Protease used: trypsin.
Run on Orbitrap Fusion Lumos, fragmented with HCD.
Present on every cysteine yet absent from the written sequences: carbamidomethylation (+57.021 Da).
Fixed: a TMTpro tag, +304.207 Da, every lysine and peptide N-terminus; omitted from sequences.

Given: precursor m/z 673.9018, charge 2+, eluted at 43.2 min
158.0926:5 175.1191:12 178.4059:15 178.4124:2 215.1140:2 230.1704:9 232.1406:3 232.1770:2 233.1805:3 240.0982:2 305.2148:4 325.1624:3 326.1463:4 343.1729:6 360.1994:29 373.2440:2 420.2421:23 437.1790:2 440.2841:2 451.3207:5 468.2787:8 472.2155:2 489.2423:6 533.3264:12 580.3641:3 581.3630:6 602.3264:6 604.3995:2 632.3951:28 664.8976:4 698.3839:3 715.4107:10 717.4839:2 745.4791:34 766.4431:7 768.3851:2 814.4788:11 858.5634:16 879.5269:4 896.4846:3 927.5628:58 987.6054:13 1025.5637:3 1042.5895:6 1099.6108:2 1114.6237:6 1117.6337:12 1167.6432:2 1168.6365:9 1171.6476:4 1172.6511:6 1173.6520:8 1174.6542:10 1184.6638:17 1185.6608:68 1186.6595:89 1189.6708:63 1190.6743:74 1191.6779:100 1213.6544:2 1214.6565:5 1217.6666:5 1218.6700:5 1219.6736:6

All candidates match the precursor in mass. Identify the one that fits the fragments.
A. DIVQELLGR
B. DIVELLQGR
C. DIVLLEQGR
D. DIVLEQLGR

The answer is DIVLLEQGR, option C. Ion types: b and y; matched: 8 for A, 10 for B, 14 for C and 10 for D.

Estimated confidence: secure, 99%
Annotation: {"927.5628": "y8", "745.4791": "b4", "360.1994": "y3", "632.3951": "b3", "420.2421": "b1", "858.5634": "b5", "987.6054": "b6", "533.3264": "b2", "175.1191": "y1", "814.4788": "y7", "715.4107": "y6", "602.3264": "y5", "343.1729": "y3-NH3", "489.2423": "y4", "158.0926": "y1-NH3", "305.2148": "tag ion", "664.8976": "p-H2O++", "232.1406": "y2", "698.3839": "y6-NH3", "604.3995": "a3", "215.1140": "y2-NH3", "472.2155": "y4-NH3", "717.4839": "a4"}